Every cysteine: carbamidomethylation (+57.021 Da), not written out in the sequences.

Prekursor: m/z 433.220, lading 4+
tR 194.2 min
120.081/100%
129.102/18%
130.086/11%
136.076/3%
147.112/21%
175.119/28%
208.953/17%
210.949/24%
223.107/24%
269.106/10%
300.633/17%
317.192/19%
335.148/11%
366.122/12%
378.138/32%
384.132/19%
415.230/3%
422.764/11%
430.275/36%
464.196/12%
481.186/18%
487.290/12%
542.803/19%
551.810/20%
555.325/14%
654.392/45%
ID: MHDPFEESLRDLLK
Conf.: firm, 99%
Elemental formula: C76H120N20O24S; Calculated monoisotopic mass: 1728.8505 Da; Share of listed intensity explained: 49%; Bonds covered: 7 of 13; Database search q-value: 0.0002; Stretches of unproven order: M1-H2, S8-L13
Marked peaks:
120.081/100% (imm. F)
129.102/18% (y(1)-18)
130.086/11% (y(1)-17)
136.076/3% (?)
147.112/21% (y(1))
175.119/28% (?)
208.953/17% (?)
210.949/24% (?)
223.107/24% (?)
269.106/10% (b(2))
300.633/17% (?)
317.192/19% (?)
335.148/11% (?)
366.122/12% (b(3)-18)
378.138/32% (?)
384.132/19% (b(3))
415.230/3% (?)
422.764/11% (y(7)^2)
430.275/36% (?)
464.196/12% (?)
481.186/18% (b(4))
487.290/12% (y(8)^2)
542.803/19% (y(9)-18^2)
551.810/20% (y(9)^2)
555.325/14% (?)
654.392/45% (?)

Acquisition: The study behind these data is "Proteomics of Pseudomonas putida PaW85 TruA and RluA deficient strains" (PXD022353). The sample material stems from Pseudomonas putida KT2440. The sample: strain: PaW85 (KT2440 isogenic); material: whole cells; genotype: rluA deletion; medium: M9 glucose + casamino acids; time: mid-log phase. Protease for the digest: trypsin. Mass spectrometer: LTQ Orbitrap XL.